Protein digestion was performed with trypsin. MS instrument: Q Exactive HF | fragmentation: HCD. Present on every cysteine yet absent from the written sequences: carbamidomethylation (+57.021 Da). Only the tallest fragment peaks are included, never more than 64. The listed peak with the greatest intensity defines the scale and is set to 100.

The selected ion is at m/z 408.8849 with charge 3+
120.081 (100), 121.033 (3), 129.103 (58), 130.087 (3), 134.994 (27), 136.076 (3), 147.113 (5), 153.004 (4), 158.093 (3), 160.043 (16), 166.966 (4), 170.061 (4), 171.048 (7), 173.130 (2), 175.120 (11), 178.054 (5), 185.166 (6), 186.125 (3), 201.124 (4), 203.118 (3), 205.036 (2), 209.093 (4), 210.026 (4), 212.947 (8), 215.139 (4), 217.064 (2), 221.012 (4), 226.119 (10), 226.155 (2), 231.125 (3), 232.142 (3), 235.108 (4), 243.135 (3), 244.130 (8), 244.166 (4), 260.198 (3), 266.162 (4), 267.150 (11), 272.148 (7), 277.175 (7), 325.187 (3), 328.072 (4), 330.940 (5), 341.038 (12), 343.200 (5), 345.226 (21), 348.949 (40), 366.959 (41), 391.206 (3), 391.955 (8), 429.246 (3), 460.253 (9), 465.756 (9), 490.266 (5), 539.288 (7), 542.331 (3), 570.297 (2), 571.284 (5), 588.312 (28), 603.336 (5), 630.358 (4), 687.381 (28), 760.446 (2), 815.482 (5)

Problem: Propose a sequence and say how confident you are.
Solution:
- FFDKVQDLGR, almost certain

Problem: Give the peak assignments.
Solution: 175.12 is y1; 232.14 is y2; 345.23 is y3; 460.25 is y4; 588.31 is y5; 687.38 is y6; 815.48 is y7; 465.76 is y8++; 539.29 is y9++; 158.09 is y1-NH3; 570.30 is y5-H2O; 571.28 is y5-NH3; 267.15 is a2; 343.20 is int DKV; 490.27 is int FDKV; 120.08 is F immonium

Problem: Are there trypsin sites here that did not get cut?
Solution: missed=1; after K4.

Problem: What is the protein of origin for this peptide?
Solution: Adhesion G protein-coupled receptor E2 (ADGRE2, Q9UHX3), residues 281 to 290; the same sequence is also encoded elsewhere (other genes: 1).